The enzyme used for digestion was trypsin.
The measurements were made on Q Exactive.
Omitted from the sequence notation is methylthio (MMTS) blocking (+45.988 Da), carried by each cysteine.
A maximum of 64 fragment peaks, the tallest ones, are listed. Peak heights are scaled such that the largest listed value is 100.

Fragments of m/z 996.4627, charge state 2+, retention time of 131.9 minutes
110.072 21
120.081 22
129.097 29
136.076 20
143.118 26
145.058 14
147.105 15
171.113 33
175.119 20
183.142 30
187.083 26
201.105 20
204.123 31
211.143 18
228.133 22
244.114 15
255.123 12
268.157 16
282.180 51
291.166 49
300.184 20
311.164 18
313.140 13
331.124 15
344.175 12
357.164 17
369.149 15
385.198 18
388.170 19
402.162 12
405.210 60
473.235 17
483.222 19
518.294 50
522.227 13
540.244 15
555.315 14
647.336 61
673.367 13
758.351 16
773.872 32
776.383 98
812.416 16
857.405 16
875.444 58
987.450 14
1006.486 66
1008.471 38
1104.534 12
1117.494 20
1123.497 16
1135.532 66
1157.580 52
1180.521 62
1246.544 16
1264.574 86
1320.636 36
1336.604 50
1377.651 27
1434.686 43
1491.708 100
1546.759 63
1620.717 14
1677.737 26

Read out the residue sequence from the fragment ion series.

Precursor neutral mass is 1990.911 Da (m/z 996.4627, charge state 2+).

y series, C-terminal end first, starting from the mass of water plus a proton (19.018):
y? 291.166: +272.148 = a gap, not read here
y? 405.210: +114.044 = N
y? 518.294: +113.084 = L/I
y? 647.336: +129.042 = E
y? 776.383: +129.047 = E
y? 875.444: +99.061 = V
y? 1006.486: +131.042 = M
y? 1135.532: +129.046 = E
y? 1264.574: +129.042 = E
y? 1377.651: +113.077 = L/I
y? 1434.686: +57.035 = G
y? 1491.708: +57.022 = G
Remainder from the last y ion to MH+: 500.21 = a gap, not read here

From a start of one proton (1.007), the b ions read from the N-terminal end:
b2 171.113: +170.106 = a gap, perhaps A + V, or G + L/I
b3 228.133: +57.020 = G
b? 857.405: +629.272 = a gap, not read here
b? 1117.494: +260.089 = a gap, perhaps E + M

Joining the ladders at b 228.133 and y 1491.708: 273.08 = a gap, not read here

Together the steps give [gap 170.106]G[gap 273.08]GGLEEMVEELN[gap 272.148], with each open stretch written as its mass. Each L may be isoleucine.

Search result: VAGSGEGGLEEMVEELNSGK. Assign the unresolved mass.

- VA: calculated 170.106, observed 170.106
- SGE: calculated 273.096, observed 273.08
- SGK: calculated 272.148, observed 272.148
Total: 1990.915 Da calculated, 1990.911 Da from the precursor.

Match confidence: almost certain, 99%
Marked peaks: y14 1491.708, y7 776.383, y11 1264.574, y9 1006.486, y10 1135.532, y6 647.336, y4 405.210, y8 875.444, y5 518.294, y3 291.166, y13 1434.686, b2 171.113, y12 1377.651, y16 1677.737, a2 143.118, b3 228.133, b12 1117.494, b6-H2O 483.222, b10 857.405, y11-H2O 1246.544, b7-H2O 540.244, internal GSGE 331.124, y15 1620.717, prec-H2O²⁺ 987.450